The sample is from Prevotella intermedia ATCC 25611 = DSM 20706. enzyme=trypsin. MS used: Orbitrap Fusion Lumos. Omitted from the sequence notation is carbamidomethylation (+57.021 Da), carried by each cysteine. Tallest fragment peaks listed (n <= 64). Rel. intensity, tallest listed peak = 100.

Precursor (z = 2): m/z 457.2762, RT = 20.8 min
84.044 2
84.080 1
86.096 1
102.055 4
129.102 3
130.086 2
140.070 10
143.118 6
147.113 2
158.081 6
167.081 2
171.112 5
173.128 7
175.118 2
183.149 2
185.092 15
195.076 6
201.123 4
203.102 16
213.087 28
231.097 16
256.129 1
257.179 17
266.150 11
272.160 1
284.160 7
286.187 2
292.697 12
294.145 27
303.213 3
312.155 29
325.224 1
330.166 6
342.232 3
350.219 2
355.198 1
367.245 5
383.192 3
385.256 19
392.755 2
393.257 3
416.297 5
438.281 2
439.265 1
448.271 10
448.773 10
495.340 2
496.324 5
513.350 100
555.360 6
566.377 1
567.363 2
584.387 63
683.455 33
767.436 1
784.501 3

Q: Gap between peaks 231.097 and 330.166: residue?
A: The spacing comes out at 99.069. That corresponds to valine (V), residue mass 99.068.

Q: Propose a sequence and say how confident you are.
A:
1. ETVAPLRK, 99%

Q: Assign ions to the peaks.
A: 84.044 -> Imm-E-H2O; 84.080 -> Imm-K-NH3; 86.096 -> Imm-L/I; 102.055 -> a1; 129.102 -> y1-H2O; 130.086 -> y1-NH3; 143.118 -> int(VA-CO); 147.113 -> y1; 171.112 -> int(VA); 173.128 -> int(TV-CO); 201.123 -> int(TV); 203.102 -> a2; 213.087 -> b2-H2O; 231.097 -> b2; 257.179 -> y4++; 272.160 -> int(TVA); 286.187 -> y2-NH3; 292.697 -> y5++; 303.213 -> y2; 312.155 -> b3-H2O; 330.166 -> b3; 342.232 -> y6++; 367.245 -> int(PLR); 383.192 -> b4-H2O; 392.755 -> y7++; 416.297 -> y3; 438.281 -> int(APLR); 448.271 -> precursor-H2O++; 448.773 -> precursor-H2O++ isotope; 495.340 -> y4-H2O; 496.324 -> y4-NH3; 513.350 -> y4; 567.363 -> y5-NH3; 584.387 -> y5; 683.455 -> y6; 767.436 -> b7; 784.501 -> y7

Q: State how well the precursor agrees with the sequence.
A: Against the calculated m/z of 457.2769, the error is -1.6 ppm.

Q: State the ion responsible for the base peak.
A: The peak at m/z 513.350 is the ion y4, which here means the last 4 residues (PLRK), charge 1+.